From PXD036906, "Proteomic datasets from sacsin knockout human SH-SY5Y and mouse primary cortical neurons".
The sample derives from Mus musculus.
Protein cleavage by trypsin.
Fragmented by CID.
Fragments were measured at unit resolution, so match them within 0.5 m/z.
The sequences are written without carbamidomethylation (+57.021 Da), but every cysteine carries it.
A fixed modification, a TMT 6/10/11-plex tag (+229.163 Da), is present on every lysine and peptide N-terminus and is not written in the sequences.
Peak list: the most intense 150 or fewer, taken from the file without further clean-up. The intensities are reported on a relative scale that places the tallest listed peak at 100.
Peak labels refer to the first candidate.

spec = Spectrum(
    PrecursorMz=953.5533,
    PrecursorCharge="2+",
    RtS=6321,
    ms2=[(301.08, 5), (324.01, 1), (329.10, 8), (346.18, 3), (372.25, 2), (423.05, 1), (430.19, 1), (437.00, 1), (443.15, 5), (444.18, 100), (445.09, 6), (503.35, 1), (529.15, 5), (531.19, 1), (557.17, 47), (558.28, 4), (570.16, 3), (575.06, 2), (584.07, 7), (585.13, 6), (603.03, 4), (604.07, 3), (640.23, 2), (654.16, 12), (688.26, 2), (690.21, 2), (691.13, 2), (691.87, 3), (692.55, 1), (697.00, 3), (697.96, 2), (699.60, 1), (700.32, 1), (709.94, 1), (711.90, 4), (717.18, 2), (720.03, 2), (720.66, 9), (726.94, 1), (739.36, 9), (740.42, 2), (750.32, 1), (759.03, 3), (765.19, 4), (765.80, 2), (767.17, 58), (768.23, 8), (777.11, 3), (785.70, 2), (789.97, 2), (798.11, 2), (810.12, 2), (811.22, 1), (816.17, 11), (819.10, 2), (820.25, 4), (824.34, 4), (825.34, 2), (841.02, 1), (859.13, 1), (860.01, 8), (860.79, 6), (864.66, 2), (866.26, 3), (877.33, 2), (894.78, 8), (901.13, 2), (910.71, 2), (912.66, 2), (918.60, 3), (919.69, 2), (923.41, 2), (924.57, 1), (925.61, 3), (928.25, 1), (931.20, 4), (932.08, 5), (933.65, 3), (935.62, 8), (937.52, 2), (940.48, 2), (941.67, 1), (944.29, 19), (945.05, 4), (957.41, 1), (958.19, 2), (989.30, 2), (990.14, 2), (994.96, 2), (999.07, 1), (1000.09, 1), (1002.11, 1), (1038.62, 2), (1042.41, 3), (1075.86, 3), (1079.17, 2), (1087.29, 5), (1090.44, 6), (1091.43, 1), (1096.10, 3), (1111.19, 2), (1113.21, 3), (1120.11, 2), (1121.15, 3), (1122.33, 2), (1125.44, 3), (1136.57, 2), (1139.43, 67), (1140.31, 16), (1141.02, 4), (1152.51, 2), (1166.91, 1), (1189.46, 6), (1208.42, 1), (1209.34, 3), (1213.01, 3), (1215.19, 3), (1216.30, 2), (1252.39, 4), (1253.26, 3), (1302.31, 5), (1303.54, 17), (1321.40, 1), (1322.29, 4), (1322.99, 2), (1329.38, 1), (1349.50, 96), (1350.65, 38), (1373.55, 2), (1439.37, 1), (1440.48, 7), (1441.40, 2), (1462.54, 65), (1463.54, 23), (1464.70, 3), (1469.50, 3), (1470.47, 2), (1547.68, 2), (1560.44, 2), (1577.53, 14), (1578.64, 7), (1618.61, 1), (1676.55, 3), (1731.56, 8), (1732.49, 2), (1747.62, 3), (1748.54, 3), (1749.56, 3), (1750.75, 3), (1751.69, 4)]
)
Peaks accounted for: 816.17 (y7); 1042.41 (y9 +PE); 1139.43 (y10 +P); 1252.39 (y11 +L); 1349.50 (y12 +P); 1462.54 (y13 +L); 1577.53 (y14 +D); 329.10 (b1 +V); 444.18 (b2 +D); 557.17 (b3 +L); 654.16 (b4 +P); 767.17 (b5 +L); 1090.44 (b8 +PPE); 1189.46 (b9 +V); 1547.68 (b12 +WTA); 1731.56 (b14 +AL); 301.08 (a1); 529.15 (a3); 739.36 (a5); 944.29 (prec-H2O++); 445.09 (b2 M+1); 558.28 (b3 M+1); 768.23 (b5 M+1); 1091.43 (b8 M+1); 1140.31 (y10 M+1); 1253.26 (y11 M+1); 1350.65 (y12 M+1); 1463.54 (y13 M+1); 1578.64 (y14 M+1); 1732.49 (b14 M+1)
Candidates:
* VDLPLPPEVWTAALR [0.99]
Formula: C87[13C]4H145N20[15N]O23
Backbone bonds with an ion: 10 of 14
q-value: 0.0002